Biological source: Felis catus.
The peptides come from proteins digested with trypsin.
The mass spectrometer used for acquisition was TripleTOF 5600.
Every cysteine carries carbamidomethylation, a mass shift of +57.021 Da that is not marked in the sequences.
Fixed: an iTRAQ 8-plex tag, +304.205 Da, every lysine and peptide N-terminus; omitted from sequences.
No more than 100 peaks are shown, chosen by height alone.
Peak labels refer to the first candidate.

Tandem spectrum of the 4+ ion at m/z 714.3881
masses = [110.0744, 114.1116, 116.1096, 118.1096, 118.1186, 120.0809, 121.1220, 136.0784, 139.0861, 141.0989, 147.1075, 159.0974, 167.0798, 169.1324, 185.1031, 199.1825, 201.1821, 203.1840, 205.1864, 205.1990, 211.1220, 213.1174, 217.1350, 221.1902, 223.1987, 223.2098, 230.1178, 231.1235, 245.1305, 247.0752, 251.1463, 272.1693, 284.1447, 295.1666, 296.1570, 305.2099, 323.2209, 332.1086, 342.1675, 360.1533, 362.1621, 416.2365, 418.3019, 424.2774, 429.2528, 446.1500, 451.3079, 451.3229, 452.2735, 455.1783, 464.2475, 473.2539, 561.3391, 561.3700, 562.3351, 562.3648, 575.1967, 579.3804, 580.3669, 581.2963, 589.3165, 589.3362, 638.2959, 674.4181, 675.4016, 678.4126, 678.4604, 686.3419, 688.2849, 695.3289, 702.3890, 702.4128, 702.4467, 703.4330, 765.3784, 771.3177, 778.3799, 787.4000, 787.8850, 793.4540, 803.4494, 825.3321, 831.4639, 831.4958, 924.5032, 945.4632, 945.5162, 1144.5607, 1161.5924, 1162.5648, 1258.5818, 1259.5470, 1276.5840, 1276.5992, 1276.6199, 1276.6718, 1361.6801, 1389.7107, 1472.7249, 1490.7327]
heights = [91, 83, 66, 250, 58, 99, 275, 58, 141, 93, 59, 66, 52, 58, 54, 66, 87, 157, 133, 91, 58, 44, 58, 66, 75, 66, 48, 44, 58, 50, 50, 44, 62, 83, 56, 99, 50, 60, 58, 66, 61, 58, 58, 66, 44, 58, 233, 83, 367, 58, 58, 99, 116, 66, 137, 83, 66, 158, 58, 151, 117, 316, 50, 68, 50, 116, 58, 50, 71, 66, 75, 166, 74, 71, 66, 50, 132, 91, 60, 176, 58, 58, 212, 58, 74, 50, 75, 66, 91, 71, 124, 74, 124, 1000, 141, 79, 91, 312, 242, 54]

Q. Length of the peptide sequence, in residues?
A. 19 residues in total.

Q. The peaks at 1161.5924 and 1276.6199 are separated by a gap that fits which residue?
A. The gap equals 115.0275 and corresponds to aspartate (D), which has a residue mass of 115.0269.

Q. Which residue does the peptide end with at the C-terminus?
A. Residue: lysine (K).

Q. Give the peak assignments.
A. 451.32 y1 | 579.38 y2 | 924.50 y5 | 452.27 b1 | 589.34 b2 | 702.41 b3 | 831.46 b4 | 416.24 b4^2 | 945.52 b5 | 473.25 b5^2 | 1161.59 b7 | 581.30 b7^2 | 1276.62 b8 | 1389.71 b9 | 1490.73 b10 | 464.25 b5-18^2 | 1144.56 b7-17 | 1258.58 b8-18 | 686.34 b9-18^2 | 1472.72 b10-18 | 787.40 b11-18^2 | 787.89 b11-17^2 | 424.28 a1 | 561.34 a2 | 674.42 a3 | 332.11 int(TDD) | 446.15 int(NTDD) | 305.21 intact tag | 114.11 tag reporter | 116.11 tag reporter | 118.11 tag reporter | 118.12 tag reporter | 121.12 tag reporter

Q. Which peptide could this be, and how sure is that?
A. FHIENTDDLTTLIIMDVQK, high